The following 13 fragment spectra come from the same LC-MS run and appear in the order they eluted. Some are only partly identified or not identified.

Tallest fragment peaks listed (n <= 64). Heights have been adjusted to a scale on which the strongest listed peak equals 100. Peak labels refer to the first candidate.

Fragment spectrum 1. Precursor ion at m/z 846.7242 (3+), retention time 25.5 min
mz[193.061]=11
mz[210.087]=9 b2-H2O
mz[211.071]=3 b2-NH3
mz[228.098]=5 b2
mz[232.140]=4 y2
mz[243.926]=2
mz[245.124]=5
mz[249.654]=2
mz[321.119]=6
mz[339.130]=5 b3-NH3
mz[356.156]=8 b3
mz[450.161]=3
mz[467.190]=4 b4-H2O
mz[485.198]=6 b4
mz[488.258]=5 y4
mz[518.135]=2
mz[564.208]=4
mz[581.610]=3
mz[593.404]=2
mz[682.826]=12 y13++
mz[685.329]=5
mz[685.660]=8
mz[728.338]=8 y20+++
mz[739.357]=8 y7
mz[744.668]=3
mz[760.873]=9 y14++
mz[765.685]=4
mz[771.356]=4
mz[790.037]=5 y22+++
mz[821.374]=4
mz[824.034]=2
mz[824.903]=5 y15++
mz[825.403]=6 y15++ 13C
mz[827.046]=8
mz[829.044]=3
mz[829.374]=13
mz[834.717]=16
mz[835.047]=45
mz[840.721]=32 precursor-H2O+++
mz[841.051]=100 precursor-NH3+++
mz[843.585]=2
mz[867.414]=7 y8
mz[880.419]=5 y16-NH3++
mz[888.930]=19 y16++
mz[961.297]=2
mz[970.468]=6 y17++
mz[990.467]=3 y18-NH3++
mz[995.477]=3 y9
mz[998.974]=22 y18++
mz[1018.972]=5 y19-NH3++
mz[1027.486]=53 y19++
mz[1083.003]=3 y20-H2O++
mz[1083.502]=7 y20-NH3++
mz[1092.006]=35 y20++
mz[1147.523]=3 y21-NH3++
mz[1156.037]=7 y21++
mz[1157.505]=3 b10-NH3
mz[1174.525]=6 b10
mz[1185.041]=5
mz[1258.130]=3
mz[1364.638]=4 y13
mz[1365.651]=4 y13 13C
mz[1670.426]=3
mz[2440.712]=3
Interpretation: [Acetyl]-QGQEGGYQQRPSGQQQGGHQQGR [75%]; other [25%]

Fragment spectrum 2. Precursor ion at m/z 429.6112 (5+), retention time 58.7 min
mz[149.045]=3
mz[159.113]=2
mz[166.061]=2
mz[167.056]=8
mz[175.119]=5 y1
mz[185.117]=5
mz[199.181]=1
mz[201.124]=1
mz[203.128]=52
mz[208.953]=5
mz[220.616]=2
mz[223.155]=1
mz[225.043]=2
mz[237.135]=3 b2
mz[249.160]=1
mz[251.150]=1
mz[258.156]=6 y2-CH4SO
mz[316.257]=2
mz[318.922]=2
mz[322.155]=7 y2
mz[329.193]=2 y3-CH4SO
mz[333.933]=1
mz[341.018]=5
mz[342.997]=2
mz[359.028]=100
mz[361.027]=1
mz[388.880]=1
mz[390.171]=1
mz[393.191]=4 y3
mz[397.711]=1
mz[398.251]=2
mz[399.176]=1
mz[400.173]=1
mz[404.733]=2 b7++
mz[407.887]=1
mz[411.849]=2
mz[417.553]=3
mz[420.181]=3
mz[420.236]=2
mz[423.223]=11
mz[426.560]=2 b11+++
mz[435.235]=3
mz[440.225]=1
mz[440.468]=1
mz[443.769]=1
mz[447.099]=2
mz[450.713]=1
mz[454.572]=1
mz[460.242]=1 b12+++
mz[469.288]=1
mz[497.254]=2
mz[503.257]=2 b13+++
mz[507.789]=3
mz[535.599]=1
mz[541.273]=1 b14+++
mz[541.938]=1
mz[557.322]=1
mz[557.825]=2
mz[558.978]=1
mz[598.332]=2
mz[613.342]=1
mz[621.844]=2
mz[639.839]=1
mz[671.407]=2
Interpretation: VHHLALHAFHNTENEAM[Oxidation]R via the M+1 peak [75%]; other [25%]

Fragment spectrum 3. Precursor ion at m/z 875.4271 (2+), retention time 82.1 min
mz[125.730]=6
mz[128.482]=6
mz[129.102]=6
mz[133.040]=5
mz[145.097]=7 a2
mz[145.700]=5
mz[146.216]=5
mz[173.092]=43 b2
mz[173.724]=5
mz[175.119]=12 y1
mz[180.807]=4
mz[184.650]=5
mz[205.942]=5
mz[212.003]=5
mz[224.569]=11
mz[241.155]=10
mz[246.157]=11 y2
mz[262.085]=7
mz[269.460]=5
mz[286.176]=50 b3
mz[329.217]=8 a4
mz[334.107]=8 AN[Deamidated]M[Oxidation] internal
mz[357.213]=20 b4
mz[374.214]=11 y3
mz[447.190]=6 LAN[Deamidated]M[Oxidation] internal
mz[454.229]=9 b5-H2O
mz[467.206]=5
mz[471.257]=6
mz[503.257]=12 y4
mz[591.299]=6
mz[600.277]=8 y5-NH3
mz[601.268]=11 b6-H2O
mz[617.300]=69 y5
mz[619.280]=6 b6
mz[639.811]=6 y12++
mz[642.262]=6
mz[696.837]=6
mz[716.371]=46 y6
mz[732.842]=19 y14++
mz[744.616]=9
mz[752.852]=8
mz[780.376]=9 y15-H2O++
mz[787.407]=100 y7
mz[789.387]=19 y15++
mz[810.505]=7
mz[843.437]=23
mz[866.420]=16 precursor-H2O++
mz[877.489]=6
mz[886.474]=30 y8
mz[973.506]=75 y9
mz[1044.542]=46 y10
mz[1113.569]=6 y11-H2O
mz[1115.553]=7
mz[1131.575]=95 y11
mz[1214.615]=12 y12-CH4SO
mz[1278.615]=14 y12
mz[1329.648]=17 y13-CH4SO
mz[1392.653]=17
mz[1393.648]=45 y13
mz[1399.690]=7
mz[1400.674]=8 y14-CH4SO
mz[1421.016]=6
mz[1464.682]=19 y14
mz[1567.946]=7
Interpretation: TALAN[Deamidated]M[Oxidation]SASVAVNEQAR [98%]
Bonds covered: 15 of 16

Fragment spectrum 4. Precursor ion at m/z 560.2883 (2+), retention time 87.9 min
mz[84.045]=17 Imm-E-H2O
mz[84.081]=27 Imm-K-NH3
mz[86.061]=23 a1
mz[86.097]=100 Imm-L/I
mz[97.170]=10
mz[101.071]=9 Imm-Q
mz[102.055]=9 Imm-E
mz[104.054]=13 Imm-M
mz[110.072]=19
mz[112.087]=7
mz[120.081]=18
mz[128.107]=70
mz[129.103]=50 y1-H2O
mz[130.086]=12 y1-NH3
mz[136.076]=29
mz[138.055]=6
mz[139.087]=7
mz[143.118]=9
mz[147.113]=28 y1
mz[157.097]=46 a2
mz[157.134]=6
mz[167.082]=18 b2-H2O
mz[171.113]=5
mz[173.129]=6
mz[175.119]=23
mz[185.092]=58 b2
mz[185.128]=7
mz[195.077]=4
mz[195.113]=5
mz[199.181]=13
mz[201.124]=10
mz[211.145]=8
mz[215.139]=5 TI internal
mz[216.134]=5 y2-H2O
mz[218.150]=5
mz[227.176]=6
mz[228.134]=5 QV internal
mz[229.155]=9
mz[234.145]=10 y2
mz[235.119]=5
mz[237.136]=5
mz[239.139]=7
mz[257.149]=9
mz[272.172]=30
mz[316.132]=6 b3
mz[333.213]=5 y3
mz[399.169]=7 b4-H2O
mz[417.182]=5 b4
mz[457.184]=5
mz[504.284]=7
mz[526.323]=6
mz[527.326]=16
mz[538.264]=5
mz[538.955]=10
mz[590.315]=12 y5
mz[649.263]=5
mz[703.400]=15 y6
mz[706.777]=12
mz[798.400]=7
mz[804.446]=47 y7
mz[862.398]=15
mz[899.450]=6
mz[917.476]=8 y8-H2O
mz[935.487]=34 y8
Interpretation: [Acetyl]-AAMTIEQVSK [80%]; other [20%]

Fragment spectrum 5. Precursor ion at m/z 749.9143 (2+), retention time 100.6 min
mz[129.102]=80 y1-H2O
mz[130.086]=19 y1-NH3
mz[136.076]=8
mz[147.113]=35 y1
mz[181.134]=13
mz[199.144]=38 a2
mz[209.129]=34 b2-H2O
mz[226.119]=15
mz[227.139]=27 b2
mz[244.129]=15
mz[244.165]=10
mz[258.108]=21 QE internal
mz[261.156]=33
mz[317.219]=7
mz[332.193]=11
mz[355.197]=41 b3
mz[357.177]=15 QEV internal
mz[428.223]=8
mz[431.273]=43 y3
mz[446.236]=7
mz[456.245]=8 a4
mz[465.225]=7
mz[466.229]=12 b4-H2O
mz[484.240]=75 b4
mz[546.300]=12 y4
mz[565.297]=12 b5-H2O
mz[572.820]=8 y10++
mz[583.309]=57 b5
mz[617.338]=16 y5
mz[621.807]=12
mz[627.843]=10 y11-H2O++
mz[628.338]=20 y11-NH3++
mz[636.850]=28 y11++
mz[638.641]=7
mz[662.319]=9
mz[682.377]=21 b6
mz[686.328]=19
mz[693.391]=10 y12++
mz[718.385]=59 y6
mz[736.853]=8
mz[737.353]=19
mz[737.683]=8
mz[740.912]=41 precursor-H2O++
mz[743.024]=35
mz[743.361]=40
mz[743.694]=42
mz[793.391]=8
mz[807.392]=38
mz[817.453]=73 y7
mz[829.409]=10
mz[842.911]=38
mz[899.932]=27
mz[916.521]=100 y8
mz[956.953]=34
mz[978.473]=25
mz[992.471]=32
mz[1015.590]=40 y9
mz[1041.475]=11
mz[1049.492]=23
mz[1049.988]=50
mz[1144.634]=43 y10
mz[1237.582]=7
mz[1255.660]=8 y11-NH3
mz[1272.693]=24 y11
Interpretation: [Acetyl]-ALQEVVVTADQRK [90%]
Bonds covered: 11 of 12

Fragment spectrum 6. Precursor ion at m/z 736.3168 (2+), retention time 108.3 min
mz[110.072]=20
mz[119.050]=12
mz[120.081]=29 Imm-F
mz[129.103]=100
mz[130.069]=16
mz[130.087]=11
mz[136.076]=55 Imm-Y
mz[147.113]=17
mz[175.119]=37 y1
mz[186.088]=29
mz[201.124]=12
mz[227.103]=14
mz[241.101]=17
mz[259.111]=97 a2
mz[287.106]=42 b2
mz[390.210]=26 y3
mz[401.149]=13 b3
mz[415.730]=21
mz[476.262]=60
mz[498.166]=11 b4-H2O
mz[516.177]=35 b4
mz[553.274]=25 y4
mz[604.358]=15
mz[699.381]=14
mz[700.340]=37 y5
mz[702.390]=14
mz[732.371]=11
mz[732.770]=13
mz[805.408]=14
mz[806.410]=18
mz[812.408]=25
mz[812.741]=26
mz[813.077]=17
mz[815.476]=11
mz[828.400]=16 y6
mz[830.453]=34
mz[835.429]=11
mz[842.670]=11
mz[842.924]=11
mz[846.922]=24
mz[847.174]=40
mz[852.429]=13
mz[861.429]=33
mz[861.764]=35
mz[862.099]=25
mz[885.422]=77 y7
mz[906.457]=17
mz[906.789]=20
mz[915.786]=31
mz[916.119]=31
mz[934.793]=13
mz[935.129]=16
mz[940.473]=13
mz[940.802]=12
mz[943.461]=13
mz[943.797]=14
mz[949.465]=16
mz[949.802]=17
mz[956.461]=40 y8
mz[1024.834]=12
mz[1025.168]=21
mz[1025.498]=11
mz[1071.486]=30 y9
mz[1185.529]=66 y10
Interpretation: [Delta:H(2)C(2)]-EMNDAGQFYTNR [90%]
Bonds covered: 9 of 11

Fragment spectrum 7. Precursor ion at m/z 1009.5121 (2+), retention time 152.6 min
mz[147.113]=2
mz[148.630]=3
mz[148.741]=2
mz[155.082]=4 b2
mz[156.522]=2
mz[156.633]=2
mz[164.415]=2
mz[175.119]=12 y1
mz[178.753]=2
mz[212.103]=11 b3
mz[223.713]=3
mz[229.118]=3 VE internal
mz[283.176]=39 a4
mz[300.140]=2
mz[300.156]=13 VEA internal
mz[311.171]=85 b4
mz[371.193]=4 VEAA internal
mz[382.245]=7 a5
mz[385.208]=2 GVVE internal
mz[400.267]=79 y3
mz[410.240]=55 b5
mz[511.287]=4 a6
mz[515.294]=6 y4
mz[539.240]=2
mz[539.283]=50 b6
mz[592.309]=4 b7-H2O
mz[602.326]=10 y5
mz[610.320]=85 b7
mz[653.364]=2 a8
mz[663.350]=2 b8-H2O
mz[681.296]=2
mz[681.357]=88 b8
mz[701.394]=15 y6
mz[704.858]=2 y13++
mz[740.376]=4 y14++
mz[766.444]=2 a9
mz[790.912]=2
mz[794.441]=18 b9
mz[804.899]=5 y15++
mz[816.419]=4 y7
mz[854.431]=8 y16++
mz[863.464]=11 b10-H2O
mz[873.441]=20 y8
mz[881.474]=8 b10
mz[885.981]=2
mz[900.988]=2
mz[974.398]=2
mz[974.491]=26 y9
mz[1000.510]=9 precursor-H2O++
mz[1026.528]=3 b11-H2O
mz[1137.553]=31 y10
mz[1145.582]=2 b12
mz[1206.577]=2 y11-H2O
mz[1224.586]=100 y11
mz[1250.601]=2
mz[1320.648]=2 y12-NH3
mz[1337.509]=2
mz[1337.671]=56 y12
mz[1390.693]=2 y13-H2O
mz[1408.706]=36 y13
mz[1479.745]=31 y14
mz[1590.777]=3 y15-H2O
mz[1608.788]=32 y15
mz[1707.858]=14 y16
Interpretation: [Delta:H(2)C(2)]-AGGVVEAAISYTGDVSDPKR [90%]
Bonds covered: 17 of 19

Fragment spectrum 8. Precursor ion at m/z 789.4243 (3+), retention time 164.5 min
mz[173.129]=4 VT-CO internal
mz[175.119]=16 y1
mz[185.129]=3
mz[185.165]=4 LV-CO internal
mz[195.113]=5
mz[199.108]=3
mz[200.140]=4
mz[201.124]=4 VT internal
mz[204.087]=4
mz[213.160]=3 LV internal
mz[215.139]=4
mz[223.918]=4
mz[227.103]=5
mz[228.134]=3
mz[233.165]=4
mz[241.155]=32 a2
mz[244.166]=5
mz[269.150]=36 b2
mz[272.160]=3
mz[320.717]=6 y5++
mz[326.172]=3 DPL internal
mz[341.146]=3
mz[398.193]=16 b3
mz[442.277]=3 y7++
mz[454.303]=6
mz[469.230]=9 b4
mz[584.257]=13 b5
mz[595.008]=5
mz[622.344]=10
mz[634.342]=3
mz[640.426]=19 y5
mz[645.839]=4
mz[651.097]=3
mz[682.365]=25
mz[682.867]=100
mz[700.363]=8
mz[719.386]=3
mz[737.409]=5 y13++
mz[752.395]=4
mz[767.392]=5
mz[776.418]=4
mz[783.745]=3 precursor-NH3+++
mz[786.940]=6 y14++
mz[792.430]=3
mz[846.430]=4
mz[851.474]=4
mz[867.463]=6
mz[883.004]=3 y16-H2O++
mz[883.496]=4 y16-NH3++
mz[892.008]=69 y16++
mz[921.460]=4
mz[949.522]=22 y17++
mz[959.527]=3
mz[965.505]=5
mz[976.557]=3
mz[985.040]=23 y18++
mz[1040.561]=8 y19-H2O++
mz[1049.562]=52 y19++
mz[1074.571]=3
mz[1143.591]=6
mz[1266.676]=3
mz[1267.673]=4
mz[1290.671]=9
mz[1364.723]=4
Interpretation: [Delta:H(2)C(2)]-LEEADPLVTSLSSDKDPVLRR [35%]; other [65%]

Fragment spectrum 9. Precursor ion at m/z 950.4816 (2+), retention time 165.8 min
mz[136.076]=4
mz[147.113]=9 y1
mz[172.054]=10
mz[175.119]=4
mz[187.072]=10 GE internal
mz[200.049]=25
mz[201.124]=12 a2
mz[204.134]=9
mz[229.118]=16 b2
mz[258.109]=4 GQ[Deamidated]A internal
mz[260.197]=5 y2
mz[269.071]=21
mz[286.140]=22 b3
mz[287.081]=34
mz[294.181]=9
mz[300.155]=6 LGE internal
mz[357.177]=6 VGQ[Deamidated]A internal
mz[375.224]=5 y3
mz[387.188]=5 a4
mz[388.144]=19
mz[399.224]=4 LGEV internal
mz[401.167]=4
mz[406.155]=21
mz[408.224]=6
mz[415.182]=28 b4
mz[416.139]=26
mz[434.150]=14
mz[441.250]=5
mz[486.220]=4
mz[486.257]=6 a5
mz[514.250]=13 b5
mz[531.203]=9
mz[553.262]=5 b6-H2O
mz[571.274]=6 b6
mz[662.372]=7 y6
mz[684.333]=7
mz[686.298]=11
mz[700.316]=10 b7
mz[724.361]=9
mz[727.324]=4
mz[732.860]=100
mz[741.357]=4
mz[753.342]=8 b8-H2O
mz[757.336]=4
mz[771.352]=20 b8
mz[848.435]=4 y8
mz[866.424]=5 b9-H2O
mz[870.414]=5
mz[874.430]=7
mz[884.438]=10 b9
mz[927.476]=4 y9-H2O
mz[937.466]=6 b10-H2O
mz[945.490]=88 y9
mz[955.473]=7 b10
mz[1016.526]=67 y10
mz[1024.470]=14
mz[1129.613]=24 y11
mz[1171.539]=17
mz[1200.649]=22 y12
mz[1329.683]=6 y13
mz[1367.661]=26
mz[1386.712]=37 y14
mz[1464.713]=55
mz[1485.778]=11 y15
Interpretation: DLGEVGQ[Deamidated]AIAPGESSIDLK [99%]
Bonds covered: 14 of 18

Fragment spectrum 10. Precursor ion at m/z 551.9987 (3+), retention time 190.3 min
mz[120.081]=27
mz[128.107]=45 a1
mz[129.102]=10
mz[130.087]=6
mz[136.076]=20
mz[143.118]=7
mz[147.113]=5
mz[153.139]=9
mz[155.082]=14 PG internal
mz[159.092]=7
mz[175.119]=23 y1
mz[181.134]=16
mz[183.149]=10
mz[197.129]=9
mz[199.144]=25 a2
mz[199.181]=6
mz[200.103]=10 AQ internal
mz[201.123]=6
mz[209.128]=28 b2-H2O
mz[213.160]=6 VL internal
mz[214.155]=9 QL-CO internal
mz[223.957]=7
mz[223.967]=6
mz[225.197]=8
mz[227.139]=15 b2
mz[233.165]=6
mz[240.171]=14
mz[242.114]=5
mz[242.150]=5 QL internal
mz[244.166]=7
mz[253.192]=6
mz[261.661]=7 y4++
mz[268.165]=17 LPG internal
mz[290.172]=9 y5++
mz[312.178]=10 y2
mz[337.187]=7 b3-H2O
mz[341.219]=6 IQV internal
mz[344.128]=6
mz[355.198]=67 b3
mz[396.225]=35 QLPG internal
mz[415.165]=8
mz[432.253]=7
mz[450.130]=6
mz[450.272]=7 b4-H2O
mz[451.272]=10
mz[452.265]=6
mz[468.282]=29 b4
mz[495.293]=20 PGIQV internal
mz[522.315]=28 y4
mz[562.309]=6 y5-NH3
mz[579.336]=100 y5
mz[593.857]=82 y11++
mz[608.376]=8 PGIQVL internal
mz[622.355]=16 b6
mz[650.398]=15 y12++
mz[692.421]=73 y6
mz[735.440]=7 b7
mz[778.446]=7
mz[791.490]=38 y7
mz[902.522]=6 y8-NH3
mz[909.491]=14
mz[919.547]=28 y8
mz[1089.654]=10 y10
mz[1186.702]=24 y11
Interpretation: [Acetyl]-LAQLPGIQVLGPIHR [75%]; other [25%]

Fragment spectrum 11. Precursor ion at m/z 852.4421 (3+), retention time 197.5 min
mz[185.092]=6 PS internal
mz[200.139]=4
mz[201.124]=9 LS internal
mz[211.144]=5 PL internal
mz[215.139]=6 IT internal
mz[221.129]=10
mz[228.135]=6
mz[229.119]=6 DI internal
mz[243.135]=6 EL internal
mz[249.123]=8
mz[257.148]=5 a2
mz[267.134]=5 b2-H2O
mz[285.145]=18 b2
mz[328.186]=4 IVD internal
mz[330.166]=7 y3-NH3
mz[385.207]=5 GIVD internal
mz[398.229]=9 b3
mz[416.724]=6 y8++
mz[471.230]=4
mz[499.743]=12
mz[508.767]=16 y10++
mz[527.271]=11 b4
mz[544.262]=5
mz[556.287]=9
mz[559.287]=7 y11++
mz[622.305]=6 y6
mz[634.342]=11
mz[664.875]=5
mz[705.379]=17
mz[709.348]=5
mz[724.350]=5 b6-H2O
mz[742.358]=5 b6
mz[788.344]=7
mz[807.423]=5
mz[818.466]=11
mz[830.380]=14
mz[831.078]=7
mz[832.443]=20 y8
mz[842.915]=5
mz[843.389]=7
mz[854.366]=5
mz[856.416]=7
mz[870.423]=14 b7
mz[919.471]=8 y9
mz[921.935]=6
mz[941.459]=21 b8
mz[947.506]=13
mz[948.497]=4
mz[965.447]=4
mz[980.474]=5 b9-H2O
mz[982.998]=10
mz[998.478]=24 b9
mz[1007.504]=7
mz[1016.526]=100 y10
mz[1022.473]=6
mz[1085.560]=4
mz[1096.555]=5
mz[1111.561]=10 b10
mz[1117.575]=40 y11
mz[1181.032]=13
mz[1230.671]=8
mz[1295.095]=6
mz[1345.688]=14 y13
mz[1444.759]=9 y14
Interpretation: [Acetyl]-LELESQQAGIVDITPSPLSSTAEK [80%]; other [20%]

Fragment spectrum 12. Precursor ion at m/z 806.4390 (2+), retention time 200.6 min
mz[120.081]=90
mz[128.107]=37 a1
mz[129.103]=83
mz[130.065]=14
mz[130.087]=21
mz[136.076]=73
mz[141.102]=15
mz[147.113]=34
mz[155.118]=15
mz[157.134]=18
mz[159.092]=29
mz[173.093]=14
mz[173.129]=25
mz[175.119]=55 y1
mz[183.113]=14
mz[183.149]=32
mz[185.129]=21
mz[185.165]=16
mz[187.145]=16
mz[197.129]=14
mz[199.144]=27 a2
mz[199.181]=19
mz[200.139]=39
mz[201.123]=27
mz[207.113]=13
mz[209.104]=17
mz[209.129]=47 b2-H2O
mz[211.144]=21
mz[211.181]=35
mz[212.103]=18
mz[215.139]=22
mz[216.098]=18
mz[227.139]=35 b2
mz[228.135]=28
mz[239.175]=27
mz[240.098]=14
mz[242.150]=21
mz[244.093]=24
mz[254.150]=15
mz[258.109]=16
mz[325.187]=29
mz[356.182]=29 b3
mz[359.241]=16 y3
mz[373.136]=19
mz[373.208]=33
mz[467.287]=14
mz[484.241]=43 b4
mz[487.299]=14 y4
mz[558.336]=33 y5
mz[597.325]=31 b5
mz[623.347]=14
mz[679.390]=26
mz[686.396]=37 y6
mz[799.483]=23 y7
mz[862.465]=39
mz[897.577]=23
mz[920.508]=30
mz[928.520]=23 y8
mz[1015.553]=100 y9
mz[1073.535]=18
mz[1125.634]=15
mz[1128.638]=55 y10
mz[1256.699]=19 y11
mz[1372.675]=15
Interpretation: [Acetyl]-LAEQLSELQAQLAR [85%]; other [15%]
Bonds covered: 11 of 13

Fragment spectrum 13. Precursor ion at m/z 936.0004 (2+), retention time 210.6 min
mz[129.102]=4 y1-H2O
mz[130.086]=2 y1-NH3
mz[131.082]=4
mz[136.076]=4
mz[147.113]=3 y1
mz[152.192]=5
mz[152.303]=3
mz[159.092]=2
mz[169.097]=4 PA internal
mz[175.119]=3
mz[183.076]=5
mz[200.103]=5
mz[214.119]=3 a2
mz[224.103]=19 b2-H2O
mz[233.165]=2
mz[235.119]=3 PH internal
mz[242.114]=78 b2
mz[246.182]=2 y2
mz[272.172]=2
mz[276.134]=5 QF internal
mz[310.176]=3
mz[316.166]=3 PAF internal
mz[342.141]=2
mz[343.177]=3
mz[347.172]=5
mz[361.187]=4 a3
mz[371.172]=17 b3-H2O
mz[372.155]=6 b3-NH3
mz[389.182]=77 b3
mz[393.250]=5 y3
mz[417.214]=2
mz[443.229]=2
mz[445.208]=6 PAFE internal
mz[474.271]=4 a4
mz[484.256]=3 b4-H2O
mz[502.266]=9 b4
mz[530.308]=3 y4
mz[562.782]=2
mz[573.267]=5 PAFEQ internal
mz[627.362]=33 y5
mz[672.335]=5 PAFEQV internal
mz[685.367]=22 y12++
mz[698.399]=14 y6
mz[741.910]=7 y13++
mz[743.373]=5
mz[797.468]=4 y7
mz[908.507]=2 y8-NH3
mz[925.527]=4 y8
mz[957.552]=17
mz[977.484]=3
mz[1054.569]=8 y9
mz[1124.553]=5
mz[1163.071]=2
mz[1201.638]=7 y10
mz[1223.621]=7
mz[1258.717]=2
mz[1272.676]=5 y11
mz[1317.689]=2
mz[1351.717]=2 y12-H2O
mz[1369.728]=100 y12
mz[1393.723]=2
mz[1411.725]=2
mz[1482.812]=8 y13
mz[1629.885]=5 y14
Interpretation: [Acetyl]-AQFLPAFEQVAPHFVK [80%]; other [20%]

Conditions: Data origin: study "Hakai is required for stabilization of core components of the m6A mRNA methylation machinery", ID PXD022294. Sample species: Drosophila melanogaster. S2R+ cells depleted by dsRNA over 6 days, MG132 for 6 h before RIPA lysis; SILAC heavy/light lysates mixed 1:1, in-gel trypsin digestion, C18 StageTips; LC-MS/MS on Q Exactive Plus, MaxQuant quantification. Digestion protease: trypsin. The spectra come from Q Exactive Plus, and fragmentation was by HCD.